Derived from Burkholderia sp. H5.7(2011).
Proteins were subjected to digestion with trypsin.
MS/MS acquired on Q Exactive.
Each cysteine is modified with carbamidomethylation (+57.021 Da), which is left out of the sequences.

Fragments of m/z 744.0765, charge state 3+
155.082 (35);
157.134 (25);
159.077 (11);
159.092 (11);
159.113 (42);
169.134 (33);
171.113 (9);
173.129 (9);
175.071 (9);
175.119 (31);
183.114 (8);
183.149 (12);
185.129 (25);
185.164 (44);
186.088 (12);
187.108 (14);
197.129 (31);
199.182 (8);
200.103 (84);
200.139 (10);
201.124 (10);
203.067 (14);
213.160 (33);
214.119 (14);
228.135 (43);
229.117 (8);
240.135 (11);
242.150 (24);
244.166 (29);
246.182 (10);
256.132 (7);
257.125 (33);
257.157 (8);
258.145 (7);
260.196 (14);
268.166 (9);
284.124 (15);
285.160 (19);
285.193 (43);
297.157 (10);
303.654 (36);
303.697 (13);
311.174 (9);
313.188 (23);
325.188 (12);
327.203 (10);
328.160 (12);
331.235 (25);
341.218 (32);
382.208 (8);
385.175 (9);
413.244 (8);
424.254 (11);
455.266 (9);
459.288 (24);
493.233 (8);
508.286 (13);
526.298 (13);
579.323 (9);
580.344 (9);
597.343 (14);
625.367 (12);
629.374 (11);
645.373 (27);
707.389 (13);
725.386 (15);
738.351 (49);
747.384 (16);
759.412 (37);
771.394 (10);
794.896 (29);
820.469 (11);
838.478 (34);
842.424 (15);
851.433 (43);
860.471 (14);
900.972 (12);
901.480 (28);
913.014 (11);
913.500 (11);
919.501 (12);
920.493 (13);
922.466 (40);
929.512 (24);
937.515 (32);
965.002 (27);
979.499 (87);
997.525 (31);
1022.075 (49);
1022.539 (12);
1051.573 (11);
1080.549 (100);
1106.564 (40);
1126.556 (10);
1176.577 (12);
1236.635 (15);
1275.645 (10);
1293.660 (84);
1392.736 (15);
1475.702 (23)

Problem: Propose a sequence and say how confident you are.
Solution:
1) GAAIGAGVGALVGGVTGYNWQAIK | 0.99

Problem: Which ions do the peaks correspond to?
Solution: 260.20 y2 | 331.24 y3 | 459.29 y4 | 645.37 y5 | 759.41 y6 | 922.47 y7 | 979.50 y8 | 1080.55 y9 | 1236.64 y11 | 1293.66 y12 | 1392.74 y13 | 200.10 b3 | 313.19 b4 | 597.34 b8 | 725.39 b10 | 838.48 b11 | 1051.57 b14 | 1275.65 y12-H2O | 579.32 b8-H2O | 707.39 b10-H2O | 820.47 b11-H2O | 285.19 a4 | 186.09 int GAG | 214.12 int GVG | 228.14 int AGV | 240.14 int GVT-H2O | 242.15 int AIG | 258.15 int GVT | 327.20 int LVGG | 341.22 int VGAL | 159.09 immonium W
Probable co-eluting peptide: DSVGAVILGEYEHISEGDIVK, charge 3, m/z 744.04; its peaks: 203.07 b2 | 246.18 y2 | 747.38 y7 | 860.47 y8 | 997.53 y9 | 1475.70 y13